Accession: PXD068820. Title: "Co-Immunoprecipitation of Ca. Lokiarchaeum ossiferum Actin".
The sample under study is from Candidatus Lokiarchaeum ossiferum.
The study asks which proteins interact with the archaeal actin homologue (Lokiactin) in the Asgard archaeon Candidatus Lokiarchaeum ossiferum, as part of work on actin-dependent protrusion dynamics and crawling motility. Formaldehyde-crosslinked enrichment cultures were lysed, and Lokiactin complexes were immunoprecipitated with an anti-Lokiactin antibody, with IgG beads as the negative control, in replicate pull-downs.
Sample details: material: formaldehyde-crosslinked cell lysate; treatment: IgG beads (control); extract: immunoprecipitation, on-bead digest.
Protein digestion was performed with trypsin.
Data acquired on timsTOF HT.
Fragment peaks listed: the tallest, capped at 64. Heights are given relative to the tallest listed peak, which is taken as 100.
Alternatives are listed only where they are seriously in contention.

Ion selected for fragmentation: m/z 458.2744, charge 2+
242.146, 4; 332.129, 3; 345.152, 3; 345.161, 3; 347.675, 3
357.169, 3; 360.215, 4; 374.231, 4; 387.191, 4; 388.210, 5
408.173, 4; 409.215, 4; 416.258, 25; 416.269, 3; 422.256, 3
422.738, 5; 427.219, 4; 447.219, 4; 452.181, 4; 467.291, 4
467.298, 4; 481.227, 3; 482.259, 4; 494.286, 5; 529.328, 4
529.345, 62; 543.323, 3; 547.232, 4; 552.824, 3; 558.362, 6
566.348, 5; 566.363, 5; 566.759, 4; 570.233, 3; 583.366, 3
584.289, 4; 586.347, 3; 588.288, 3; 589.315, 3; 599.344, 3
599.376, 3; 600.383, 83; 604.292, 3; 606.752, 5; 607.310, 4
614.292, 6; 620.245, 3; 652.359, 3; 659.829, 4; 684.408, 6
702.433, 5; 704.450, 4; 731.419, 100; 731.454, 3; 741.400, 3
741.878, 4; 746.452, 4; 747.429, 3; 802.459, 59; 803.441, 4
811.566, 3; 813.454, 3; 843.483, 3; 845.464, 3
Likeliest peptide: IAMAIALGR [confident]
Modifications: none
Elemental formula: C40H74N12O10S
Calculated mass: 914.5372 Da
Explained intensity: 61%
Bonds covered: 6 of 8
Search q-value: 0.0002
Taxon: Candidatus Lokiarchaeum
Matched peaks: 731.419 -> y7; 600.383 -> y6; 529.345 -> y5; 802.459 -> y8; 416.258 -> y4; 684.408 -> b7